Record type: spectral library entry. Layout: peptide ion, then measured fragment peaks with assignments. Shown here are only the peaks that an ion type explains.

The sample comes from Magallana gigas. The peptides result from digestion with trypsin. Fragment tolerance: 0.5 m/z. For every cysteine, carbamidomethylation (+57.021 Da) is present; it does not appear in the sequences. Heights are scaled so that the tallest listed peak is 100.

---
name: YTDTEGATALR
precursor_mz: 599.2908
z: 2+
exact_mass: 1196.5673
mz: [237.2, 265.1, 460.4, 481.2, 518.1, 531.4, 588.4, 590.1, 592.2, 610.3, 717.5, 718.5, 738.5, 818.5, 933.5, 934.5]
rel_int: [6, 9, 11, 7, 7, 6, 56, 100, 10, 6, 12, 7, 7, 9, 34, 12]
annotation: ["a2", "b2", "y4", "b4", "y10 2+", "y5", "y6", "prec-H2O 2+", "b5-H2O", "b5", "y7", "y7 13C", "b7", "y8", "y9", "y9 13C"]
Confidence in the match: confident, 99%